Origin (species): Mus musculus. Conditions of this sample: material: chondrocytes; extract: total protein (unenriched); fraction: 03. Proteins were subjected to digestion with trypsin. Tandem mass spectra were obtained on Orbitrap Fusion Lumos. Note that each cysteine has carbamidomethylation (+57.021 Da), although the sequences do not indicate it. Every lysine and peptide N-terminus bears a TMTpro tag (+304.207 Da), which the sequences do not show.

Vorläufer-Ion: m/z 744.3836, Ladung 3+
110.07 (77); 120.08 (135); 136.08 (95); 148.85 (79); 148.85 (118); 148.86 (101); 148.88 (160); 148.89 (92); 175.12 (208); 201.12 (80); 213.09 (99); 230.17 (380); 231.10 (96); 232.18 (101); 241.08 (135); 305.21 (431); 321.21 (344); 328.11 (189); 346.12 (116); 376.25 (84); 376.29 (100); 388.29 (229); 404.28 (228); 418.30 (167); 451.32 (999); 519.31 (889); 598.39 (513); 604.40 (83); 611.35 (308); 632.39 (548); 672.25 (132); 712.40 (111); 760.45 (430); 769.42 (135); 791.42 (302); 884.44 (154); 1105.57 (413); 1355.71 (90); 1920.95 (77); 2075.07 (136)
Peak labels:
451.32  y1
611.35  y2
712.40  y3
769.42  y4
884.44  y5
404.28  b1
519.31  b2
632.39  b3
760.45  b4
1105.57  b7
376.29  a1
604.40  a3
213.09  internal TE-H2O
231.10  internal TE
328.11  internal TED-H2O
346.12  internal TED
305.21  intact tag
Putative peptide: VDIQTEDLEDGTCK
Confidence in the match: confident
Modified residues: only the fixed ones
Calculated mass: 2230.1284 Da
Explained intensity: 58%
Bonds covered: 10 of 13
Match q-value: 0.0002
Protein: Filamin-B (Flnb, Q80X90)
Position in protein: 2045-2058
Taxon: Mus musculus
Order not shown by the fragments: T5-D7, L8-E9